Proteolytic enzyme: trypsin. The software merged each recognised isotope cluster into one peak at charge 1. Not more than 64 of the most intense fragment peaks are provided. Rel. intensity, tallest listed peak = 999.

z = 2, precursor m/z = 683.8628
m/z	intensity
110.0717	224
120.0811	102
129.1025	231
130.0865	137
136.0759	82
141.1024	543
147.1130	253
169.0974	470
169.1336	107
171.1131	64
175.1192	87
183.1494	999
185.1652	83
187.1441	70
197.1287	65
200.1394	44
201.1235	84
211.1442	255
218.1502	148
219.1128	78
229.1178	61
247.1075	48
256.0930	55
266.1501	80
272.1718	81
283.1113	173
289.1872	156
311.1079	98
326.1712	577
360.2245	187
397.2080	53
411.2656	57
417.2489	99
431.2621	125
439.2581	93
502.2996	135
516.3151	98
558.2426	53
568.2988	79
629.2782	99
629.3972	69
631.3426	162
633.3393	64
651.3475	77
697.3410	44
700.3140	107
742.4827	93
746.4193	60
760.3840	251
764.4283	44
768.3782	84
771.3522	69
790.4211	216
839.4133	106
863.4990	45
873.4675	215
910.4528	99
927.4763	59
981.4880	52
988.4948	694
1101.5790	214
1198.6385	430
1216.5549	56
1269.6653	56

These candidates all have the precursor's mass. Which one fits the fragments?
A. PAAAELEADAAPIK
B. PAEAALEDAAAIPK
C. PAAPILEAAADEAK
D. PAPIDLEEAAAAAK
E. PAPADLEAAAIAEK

D: PAPIDLEEAAAAAK.

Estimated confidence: 0.99
Peaks accounted for:
- y1+, 147.1130
- y2+, 218.1502
- y3+, 289.1872
- y4+, 360.2245
- y5+, 431.2621
- y6+, 502.2996
- y7+, 631.3426
- y8+, 760.3840
- y9+, 873.4675
- y10+, 988.4948
- y11+, 1101.5790
- y12+, 1198.6385
- y13+, 1269.6653
- b2+, 169.0974
- b3+, 266.1501
- y1-H2O+, 129.1025
- y1-NH3+, 130.0865
- y2-H2O+, 200.1394
- y2-NH3+, 201.1235
- a2+, 141.1024
- internal PI-CO, 183.1494
- internal PI, 211.1442
- internal ID, 229.1178
- internal PID, 326.1712
- internal APID, 397.2080
- internal PIDL, 439.2581
- internal PIDLE, 568.2988
- internal PIDLEE, 697.3410